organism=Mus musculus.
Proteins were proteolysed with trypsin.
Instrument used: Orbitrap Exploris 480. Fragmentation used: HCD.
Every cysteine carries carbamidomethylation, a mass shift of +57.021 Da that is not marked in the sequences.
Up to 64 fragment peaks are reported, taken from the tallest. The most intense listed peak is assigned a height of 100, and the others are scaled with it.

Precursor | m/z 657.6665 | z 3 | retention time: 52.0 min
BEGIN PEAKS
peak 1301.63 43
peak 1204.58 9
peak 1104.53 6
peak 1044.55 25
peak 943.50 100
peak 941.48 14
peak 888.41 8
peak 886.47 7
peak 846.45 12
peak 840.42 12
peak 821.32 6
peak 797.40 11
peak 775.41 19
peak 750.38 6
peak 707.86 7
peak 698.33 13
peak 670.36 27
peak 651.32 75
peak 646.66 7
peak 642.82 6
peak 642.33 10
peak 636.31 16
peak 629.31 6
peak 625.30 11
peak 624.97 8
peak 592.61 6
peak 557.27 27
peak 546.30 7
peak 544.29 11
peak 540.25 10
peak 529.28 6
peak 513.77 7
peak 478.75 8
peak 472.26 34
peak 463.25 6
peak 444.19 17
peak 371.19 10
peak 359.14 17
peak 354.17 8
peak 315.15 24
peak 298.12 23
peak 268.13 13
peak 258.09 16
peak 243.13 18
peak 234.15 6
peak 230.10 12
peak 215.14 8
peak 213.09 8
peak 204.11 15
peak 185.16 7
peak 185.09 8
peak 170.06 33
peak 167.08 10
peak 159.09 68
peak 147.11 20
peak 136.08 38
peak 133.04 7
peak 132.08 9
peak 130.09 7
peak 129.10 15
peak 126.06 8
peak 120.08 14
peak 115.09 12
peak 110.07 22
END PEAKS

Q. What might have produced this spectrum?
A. WQEIIPCTPATQHYVK (firm, 99%)

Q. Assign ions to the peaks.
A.
m/z 110.07: imm. H
m/z 129.10: y(1)-H2O
m/z 130.09: y(1)-NH3
m/z 133.04: imm. C(cam)
m/z 136.08: imm. Y
m/z 147.11: y(1)
m/z 159.09: imm. W
m/z 215.14: int. EI-CO
m/z 230.10: int. PC-CO
m/z 243.13: int. EI
m/z 258.09: int. PC
m/z 298.12: b(2)-NH3
m/z 315.15: b(2)
m/z 359.14: int. PCT
m/z 371.19: int. QEI
m/z 444.19: b(3)
m/z 463.25: y(8)-H2O^2
m/z 472.26: y(8)^2
m/z 513.77: y(9)-H2O^2
m/z 529.28: y(4)-NH3
m/z 540.25: b(4)-NH3
m/z 546.30: y(4)
m/z 557.27: b(4)
m/z 651.32: y(11)^2
m/z 670.36: b(5)
m/z 698.33: int. PATQHY
m/z 707.86: y(12)^2
m/z 750.38: b(6)-NH3
m/z 775.41: y(6)
m/z 846.45: y(7)
m/z 943.50: y(8)
m/z 1044.55: y(9)
m/z 1204.58: y(10)
m/z 1301.63: y(11)